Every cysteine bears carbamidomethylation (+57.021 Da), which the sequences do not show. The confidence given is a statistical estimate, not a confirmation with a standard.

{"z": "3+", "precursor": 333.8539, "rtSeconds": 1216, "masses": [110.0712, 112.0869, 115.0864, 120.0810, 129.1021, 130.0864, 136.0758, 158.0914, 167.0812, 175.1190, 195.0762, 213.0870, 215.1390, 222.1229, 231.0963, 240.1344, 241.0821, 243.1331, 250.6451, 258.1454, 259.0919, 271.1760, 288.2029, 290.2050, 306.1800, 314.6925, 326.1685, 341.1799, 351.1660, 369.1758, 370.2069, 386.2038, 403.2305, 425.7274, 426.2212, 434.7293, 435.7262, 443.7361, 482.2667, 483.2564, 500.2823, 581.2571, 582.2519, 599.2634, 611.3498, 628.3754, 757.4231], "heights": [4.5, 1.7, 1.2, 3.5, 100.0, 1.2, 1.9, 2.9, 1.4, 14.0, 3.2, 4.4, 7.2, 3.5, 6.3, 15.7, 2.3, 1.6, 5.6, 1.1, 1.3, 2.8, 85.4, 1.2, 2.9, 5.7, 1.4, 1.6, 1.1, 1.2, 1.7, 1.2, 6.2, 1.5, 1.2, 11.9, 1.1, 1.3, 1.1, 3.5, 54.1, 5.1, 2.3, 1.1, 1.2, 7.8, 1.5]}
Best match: LEEKPDLR - 0.99
Mods: none; Error: +0.2 ppm; Matched intensity: 65%; Bond coverage: 7 of 7; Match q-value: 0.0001; Organism: Homo sapiens; Residues whose order the peaks leave open: none
Fragment ions:
| m/z | ion |
|---|---|
| 175.1190 | y1+ +R |
| 288.2029 | y2+ +L |
| 403.2305 | y3+ +D |
| 500.2823 | y4+ +P |
| 250.6451 | y4++ |
| 628.3754 | y5+ +K |
| 314.6925 | y5++ |
| 757.4231 | y6+ +E |
| 443.7361 | y7++ +E |
| 243.1331 | b2+ +LE |
| 158.0914 | y1-NH3+ |
| 271.1760 | y2-NH3+ |
| 386.2038 | y3-NH3+ |
| 483.2564 | y4-NH3+ |
| 611.3498 | y5-NH3+ |
| 306.1800 | y5-NH3++ |
| 370.2069 | y6-H2O++ |
| 434.7293 | y7-H2O++ |
| 215.1390 | a2+ |
| 213.0870 | internal PD |
| 231.0963 | internal EE-CO |
| 240.1344 | internal EK-H2O |
| 241.0821 | internal EE-H2O |
| 258.1454 | internal EK |
| 259.0919 | internal EE |
| 326.1685 | internal PDL |
| 341.1799 | internal KPD |
| 112.0869 | imm. R-NH3 |

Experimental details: Sample: Homo sapiens. Recorded for this sample: strain: U2OS; material: cells; genotype: TMEM55B wild type-GFP expression (adenovirus); extract: GFP pull-down, gel band, chymotrypsin digest. The instrument was Orbitrap Fusion Lumos, and the fragmentation method was HCD.